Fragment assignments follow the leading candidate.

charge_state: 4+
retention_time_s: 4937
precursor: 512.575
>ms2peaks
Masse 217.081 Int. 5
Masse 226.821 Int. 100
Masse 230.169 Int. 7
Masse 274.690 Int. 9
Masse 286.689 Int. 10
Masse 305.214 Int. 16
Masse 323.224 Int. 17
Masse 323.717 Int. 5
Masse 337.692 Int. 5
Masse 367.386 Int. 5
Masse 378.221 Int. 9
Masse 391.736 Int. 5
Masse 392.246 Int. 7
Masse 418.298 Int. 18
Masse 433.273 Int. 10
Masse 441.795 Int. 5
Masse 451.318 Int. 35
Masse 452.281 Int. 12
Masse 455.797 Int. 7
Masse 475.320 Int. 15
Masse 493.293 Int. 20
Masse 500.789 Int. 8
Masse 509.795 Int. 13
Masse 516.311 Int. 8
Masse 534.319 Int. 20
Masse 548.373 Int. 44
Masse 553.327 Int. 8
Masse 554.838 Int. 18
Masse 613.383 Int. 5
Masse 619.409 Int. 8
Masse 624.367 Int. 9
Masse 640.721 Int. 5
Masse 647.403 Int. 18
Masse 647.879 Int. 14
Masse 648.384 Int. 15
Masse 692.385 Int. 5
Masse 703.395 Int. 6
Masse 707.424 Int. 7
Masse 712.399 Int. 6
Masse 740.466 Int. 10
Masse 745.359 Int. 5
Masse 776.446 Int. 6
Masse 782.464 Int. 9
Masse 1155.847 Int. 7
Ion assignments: y2 (548.373); y1 (451.318); b2 (534.319); b3 (647.403); whole tag (305.214); b1 (433.273); y2^2+ (274.690); b2-18 (516.311); y3 (619.409)
Sequence: [TMTpro]-QTLLGNSLVVVAPK[TMTpro] - highly likely, 90%
Elemental formula: C81[13C]14H165N19[15N]4O25
Calculated monoisotopic mass: 2046.2698 Da
Intensity explained: 29%
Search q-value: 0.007
Observed mass: 2046.271 Da
Residues whose order the peaks leave open: L4-V11

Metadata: Cleavage enzyme: trypsin. Recorded on Orbitrap Fusion Lumos.